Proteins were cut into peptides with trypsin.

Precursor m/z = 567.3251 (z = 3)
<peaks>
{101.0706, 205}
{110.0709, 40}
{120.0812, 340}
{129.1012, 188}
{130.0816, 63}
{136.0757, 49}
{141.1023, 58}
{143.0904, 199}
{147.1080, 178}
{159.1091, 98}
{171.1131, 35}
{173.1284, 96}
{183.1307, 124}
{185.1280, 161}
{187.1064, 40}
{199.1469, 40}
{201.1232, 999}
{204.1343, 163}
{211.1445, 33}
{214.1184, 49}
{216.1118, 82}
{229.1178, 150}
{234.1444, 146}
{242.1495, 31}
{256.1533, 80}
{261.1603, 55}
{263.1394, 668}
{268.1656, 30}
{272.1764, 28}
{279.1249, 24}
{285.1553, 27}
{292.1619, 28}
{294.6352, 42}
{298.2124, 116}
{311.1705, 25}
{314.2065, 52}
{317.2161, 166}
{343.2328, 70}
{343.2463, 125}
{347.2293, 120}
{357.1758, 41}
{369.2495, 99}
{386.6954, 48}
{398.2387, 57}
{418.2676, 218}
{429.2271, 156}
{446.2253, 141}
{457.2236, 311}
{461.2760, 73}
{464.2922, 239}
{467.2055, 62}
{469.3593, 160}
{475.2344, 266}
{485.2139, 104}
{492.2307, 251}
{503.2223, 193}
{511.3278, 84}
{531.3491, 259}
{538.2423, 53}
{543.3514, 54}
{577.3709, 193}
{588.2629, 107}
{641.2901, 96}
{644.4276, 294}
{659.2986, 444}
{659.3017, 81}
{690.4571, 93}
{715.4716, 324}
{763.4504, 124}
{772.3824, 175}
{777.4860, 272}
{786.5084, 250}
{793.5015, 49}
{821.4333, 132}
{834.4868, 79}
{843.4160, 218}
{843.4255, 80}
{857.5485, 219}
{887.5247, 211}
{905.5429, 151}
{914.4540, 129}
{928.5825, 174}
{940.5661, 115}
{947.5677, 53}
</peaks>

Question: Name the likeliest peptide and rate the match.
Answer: DKDTQALAAAALLALSK
How sure: 99%

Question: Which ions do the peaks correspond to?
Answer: 101.0706 imm Q | 129.1012 y1-H2O | 201.1232 y4-NH3++ | 214.1184 internal-AAA | 234.1444 y2 | 285.1553 internal-AAAA | 294.6352 b5++ | 298.2124 internal-ALL | 314.2065 y6-NH3++ | 347.2293 y3 | 369.2495 internal-AALL | 386.6954 b7++ | 418.2676 y4 | 531.3491 y5 | 588.2629 b5 | 641.2901 b6-H2O | 644.4276 y6 | 659.2986 b6 | 715.4716 y7 | 772.3824 b7 | 786.5084 y8 | 843.4160 b8 | 857.5485 y9 | 914.4540 b9 | 928.5825 y10
Looks chimeric with: DIQSIIFLGK, charge 2, m/z 567.33; its peaks: 204.1343 y2 | 229.1178 b2 | 317.2161 y3 | 357.1758 b3 | 577.3709 y5 | 690.4571 y6 | 777.4860 y7 | 905.5429 y8